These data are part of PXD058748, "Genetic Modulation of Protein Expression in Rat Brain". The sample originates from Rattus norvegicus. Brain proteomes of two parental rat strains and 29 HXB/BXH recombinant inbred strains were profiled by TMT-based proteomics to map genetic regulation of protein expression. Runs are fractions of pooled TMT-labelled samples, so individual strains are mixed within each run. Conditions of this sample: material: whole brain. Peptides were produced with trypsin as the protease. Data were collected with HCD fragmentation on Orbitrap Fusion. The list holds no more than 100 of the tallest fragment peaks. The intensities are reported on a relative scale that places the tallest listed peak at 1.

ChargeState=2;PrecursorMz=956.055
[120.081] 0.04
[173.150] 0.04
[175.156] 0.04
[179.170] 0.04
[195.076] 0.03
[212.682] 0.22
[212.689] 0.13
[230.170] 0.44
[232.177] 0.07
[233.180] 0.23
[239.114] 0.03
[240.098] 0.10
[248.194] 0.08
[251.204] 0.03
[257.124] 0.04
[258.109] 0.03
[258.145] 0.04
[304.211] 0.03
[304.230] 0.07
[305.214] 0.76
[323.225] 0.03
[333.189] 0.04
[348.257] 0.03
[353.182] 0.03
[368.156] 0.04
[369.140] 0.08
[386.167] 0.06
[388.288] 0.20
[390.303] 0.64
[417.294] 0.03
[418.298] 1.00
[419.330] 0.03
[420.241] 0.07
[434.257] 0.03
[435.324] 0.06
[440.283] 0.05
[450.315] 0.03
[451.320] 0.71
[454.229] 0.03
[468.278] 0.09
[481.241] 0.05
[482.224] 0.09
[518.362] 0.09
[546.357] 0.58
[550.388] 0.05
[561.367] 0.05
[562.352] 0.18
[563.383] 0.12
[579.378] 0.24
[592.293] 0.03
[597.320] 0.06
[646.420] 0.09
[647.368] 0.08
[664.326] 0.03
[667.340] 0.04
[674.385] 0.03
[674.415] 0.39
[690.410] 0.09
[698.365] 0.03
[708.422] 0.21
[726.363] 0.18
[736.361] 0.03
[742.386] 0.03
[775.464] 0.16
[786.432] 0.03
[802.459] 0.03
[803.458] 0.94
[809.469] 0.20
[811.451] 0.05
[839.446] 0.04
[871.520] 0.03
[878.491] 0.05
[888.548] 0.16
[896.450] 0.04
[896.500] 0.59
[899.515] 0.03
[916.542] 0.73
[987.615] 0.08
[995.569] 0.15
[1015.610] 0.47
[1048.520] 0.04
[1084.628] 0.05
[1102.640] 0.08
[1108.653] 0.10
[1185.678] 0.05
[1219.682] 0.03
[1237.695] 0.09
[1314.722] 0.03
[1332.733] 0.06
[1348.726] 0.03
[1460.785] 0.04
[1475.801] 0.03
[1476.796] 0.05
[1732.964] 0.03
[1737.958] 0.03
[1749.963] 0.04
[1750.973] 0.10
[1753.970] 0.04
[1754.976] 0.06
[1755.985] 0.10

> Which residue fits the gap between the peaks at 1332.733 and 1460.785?
The difference is 128.052, which corresponds to glutamine (Q), residue mass 128.059.

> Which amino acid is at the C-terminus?
Lysine, K.

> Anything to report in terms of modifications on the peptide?
Yes. Present: a TMTpro tag on the N-terminus and a TMTpro tag on K11.

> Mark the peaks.
y1 +K(tmtpro) (451.320); y2 +Q (579.378); y3 +E (708.422); y4 +T (809.469); y5 +S (896.500); y6 +V (995.569); y7 +L (1108.653); y8 +E (1237.695); b1 +(tmtpro)-L (418.298); b2 +Q (546.357); b3 +Q (674.415); b4 +E (803.458); b5 +L (916.542); b6 +V (1015.610); b7 +S (1102.640); b9 +TE (1332.733); b10 +Q (1460.785); y2-H2O (561.367); y2-NH3 (562.352); y3-H2O (690.410); y5-H2O (878.491); y8-H2O (1219.682); y9-NH3 (1348.726); y10-H2O (1475.801); y10-NH3 (1476.796); b4-NH3 (786.432); b5-NH3 (899.515); b7-H2O (1084.628); b8-H2O (1185.678); b9-H2O (1314.722); a1 (390.303); a2 (518.362); a3 (646.420); a4 (775.464); a5 (888.548); a6 (987.615); int(QE-H2O) (240.098); int(QQ) (257.124); int(QE) (258.109); int(QQE-H2O) (368.156); int(QQE) (386.167); intact tag (305.214)

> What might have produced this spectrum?
(tmtpro)-LQQELVSTEQK(tmtpro) (high)

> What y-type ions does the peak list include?
y1, y2, y3, y4, y5, y6, y7 and y8.

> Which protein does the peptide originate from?
A-kinase anchoring protein 9 (Akap9, A0A0G2K548), residues 2324 to 2334.